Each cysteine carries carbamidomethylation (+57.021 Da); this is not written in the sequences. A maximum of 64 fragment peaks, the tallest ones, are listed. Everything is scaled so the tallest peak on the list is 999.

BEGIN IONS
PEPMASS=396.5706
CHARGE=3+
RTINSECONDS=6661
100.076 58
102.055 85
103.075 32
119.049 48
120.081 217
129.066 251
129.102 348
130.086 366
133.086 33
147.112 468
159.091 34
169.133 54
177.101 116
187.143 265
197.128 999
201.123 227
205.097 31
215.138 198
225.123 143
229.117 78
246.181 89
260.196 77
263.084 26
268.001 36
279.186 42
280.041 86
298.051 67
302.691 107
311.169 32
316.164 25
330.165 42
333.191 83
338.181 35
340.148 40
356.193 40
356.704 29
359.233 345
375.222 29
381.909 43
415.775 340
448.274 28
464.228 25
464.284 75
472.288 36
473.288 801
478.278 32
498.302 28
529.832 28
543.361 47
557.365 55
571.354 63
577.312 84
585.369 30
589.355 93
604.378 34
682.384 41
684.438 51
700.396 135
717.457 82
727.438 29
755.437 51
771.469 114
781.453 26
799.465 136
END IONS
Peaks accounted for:
m/z 473.288: y8^2+
m/z 147.112: y1
m/z 130.086: y1-NH3
m/z 129.102: y1-H2O
m/z 359.233: y6^2+
m/z 415.775: y7^2+
m/z 201.123: internal TV
m/z 215.138: a2
m/z 225.123: b2-H2O
m/z 302.691: y5^2+
m/z 246.181: y2
m/z 102.055: a1
m/z 717.457: y6
m/z 229.117: internal ID
m/z 464.284: y8-H2O^2+
m/z 330.165: a3
m/z 340.148: b3-H2O
m/z 472.288: internal LRTT
m/z 604.378: y5
m/z 498.302: internal DLLR
m/z 448.274: y4
m/z 529.832: y9^2+
Proposed sequence: EIDLLRTTVK 0.99
PTMs: none; Chemical formula: C52H94N14O17; Precursor error: -1.8 ppm; Order not fixed by the main ion series: none

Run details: Source organism: Homo sapiens. The sample: material: colorectal tissue, microdissected cells (FFPE); clinical group: normal mucosa. The proteins were cleaved with trypsin. Fragmentation was carried out by HCD.